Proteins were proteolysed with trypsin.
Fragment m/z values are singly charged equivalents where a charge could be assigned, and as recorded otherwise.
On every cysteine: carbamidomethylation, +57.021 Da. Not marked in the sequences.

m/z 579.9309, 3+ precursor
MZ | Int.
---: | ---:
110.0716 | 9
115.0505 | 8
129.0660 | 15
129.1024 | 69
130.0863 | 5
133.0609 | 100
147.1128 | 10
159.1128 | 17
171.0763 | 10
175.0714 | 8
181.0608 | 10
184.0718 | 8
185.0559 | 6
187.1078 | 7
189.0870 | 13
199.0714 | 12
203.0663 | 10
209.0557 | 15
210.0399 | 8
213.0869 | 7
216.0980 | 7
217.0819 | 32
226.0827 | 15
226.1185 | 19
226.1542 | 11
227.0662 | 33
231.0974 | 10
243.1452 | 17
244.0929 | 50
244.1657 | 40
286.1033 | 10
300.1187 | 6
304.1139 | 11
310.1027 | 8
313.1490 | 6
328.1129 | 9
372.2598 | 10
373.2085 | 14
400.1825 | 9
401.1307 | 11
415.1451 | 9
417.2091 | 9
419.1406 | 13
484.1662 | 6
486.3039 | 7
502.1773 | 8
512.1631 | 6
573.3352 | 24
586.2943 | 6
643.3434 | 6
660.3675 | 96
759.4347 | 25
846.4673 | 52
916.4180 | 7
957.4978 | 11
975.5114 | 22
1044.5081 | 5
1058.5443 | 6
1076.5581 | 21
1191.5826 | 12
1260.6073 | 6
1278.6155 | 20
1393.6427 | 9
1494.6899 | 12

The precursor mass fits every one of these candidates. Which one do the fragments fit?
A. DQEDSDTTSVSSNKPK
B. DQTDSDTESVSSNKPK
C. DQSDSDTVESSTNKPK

Option B, DQTDSDTESVSSNKPK. Ion types: b and y; matched: 10 for A, 15 for B and 6 for C.

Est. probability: 0.99
Matched peaks:
m/z 147.1128: y1+ +K
m/z 244.1657: y2+ +P
m/z 372.2598: y3+ +K
m/z 486.3039: y4+ +N
m/z 573.3352: y5+ +S
m/z 660.3675: y6+ +S
m/z 759.4347: y7+ +V
m/z 846.4673: y8+ +S
m/z 975.5114: y9+ +E
m/z 1076.5581: y10+ +T
m/z 1191.5826: y11+ +D
m/z 1278.6155: y12+ +S
m/z 1393.6427: y13+ +D
m/z 1494.6899: y14+ +T
m/z 244.0929: b2+ +DQ
m/z 129.1024: y1-H2O+
m/z 130.0863: y1-NH3+
m/z 226.1542: y2-H2O+
m/z 643.3434: y6-NH3+
m/z 957.4978: y9-H2O+
m/z 1058.5443: y10-H2O+
m/z 1260.6073: y12-H2O+
m/z 226.0827: b2-H2O+
m/z 227.0662: b2-NH3+
m/z 328.1129: b3-NH3+
m/z 216.0980: a2+
m/z 159.1128: internal-SV-CO
m/z 175.0714: internal-SS
m/z 185.0559: internal-DS-H2O
m/z 187.1078: internal-SV
m/z 189.0870: internal-TD-CO
m/z 199.0714: internal-TD-H2O
m/z 203.0663: internal-DS
m/z 213.0869: internal-TE-H2O
m/z 217.0819: internal-TD
m/z 231.0974: internal-TE
m/z 243.1452: internal-NK
m/z 286.1033: internal-TDS-H2O
m/z 304.1139: internal-TDS
m/z 417.2091: internal-SSNK
m/z 419.1406: internal-TDSD